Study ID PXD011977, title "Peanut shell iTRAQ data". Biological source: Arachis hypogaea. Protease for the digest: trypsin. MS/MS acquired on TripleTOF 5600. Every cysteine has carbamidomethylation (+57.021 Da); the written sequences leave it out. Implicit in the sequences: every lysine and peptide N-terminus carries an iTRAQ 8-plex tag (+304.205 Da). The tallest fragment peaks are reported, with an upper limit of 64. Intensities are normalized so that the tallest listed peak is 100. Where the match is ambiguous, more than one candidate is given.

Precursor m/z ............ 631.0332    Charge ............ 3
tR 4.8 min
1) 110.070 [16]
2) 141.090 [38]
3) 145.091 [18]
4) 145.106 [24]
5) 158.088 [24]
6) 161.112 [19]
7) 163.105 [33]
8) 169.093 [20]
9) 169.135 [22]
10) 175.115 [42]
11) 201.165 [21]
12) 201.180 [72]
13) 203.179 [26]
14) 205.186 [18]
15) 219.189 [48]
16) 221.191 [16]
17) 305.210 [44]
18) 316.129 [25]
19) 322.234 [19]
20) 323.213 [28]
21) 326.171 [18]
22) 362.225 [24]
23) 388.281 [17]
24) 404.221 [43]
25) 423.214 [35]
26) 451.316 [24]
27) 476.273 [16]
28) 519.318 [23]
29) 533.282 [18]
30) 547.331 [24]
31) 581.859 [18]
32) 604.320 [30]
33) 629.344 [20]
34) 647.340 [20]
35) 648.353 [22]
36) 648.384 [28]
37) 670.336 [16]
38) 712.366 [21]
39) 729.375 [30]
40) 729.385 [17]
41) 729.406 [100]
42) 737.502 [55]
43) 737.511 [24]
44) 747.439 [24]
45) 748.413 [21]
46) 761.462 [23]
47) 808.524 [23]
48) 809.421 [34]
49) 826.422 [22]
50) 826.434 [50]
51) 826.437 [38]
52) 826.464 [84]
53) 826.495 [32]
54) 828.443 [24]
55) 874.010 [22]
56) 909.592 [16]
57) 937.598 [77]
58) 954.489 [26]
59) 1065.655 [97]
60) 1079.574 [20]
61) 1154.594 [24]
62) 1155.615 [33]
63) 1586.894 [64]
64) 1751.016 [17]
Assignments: {"404.22": "y4+", "729.39": "y7+", "826.44": "y8+", "954.49": "y9+", "1154.59": "y11+", "737.51": "b1+", "937.60": "b3+", "1065.66": "b4+", "581.86": "b5++", "712.37": "y7-NH3+", "809.42": "y8-NH3+", "909.59": "a3+", "326.17": "int. PVE", "305.21": "intact tag"}
Call: KAEQPPVEATGR - 0.90
PTMs: only the fixed ones | Chemical formula: C68[13C]14H139N23[15N]2O25 | Precursor mass error: -0.4 ppm | Neutral mass: 1890.078 Da | Order not shown by the fragments: A2-E3, P6-E8, A9-R12